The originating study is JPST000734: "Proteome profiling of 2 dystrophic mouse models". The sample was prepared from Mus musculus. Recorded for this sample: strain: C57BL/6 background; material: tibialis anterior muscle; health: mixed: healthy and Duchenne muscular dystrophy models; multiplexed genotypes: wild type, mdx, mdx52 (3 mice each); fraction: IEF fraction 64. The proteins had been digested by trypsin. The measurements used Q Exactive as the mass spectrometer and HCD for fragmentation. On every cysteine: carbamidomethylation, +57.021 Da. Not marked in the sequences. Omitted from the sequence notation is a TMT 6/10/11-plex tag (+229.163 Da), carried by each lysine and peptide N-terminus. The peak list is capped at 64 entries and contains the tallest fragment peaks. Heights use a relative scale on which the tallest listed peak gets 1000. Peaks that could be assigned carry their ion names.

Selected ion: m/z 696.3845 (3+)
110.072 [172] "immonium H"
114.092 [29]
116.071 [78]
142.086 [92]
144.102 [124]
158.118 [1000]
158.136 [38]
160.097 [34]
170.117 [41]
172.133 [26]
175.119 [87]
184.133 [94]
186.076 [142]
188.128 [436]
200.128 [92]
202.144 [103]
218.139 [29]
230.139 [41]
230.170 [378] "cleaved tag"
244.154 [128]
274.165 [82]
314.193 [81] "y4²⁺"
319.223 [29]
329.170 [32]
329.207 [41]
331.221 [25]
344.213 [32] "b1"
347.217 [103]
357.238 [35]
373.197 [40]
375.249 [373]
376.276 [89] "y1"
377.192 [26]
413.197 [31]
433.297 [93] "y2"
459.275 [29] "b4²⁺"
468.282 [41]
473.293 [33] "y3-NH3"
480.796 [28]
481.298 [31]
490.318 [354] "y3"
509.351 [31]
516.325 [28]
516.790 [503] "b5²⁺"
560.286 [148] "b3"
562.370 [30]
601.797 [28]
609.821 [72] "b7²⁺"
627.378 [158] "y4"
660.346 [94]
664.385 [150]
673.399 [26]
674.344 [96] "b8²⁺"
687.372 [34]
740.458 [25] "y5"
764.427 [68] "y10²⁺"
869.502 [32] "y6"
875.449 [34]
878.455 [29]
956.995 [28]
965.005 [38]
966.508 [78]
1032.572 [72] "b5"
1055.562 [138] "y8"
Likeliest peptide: NTDKN[Deamidated]GEELHGGK, firm
Modified residues: deamidation on N5; Molecular formula: C80[13C]12H150N21[15N]3O30; Mass error: +2.6 ppm; Intensity explained: 38%; Bonds covered: 10 of 12; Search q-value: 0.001; Protein: Vacuolar protein sorting-associated protein 35 (Vps35, Q9EQH3); Location: 682-694; Taxon: Mus musculus; Residues whose order the peaks leave open: T2-D3, G6-E7